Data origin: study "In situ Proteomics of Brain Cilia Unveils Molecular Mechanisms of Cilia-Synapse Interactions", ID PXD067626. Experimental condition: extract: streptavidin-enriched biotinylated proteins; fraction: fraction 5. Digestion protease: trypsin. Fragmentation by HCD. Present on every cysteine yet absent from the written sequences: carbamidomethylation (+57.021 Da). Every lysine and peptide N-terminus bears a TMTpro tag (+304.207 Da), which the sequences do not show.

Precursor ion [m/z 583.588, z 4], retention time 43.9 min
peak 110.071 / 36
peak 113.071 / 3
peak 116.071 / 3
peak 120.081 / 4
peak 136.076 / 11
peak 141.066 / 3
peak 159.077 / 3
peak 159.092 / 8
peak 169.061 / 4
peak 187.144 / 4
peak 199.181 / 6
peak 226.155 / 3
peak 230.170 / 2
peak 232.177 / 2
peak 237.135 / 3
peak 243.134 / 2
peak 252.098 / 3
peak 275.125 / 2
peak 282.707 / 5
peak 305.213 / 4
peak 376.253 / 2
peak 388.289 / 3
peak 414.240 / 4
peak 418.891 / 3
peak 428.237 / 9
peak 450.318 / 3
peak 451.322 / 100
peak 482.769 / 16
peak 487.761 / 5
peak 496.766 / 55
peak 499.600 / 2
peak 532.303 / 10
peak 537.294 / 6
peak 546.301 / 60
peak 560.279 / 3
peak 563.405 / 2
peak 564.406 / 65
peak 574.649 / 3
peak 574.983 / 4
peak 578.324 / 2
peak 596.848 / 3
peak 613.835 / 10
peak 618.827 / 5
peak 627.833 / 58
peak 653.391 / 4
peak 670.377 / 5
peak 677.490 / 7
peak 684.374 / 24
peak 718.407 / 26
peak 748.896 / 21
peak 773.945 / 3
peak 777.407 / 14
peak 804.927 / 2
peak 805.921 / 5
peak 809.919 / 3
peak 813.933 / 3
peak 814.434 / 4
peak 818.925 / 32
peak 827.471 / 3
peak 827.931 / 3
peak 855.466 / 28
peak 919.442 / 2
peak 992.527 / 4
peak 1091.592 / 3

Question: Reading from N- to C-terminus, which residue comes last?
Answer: Lysine (K).

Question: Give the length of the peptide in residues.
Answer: The peptide has 15 residues.

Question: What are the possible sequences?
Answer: ALNDHHVYLEGTLLK
ID confidence: firm
Next best: none close

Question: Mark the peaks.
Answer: 451.322 y(1)+, 564.406 y(2)+, 282.707 y(2)++, 677.490 y(3)+, 376.253 b(1)+, 718.407 b(4)+, 855.466 b(5)+, 428.237 b(5)++, 992.527 b(6)+, 496.766 b(6)++, 1091.592 b(7)+, 546.301 b(7)++, 627.833 b(8)++, 418.891 b(8)+++, 684.374 b(9)++, 748.896 b(10)++, 499.600 b(10)+++, 777.407 b(11)++, 827.931 b(12)++, 487.761 b(6)-H2O++, 537.294 b(7)-H2O++, 618.827 b(8)-H2O++, 818.925 b(12)-H2O++, 827.471 a(5)+, 141.066 GT-H2O internal, 159.077 GT internal, 237.135 HV internal, 243.134 LE internal, 275.125 HH internal, 110.071 imm(H), 136.076 imm(Y), 305.213 whole tag

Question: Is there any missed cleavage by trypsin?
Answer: Missed sites: 0.

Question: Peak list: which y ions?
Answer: y1, y2 and y3.

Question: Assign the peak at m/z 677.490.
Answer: The ion y(3)+ accounts for m/z 677.490: the last 3 residues (LLK), charge 1+.

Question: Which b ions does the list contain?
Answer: b1, b4, b5, b6, b7, b8, b9, b10, b11 and b12.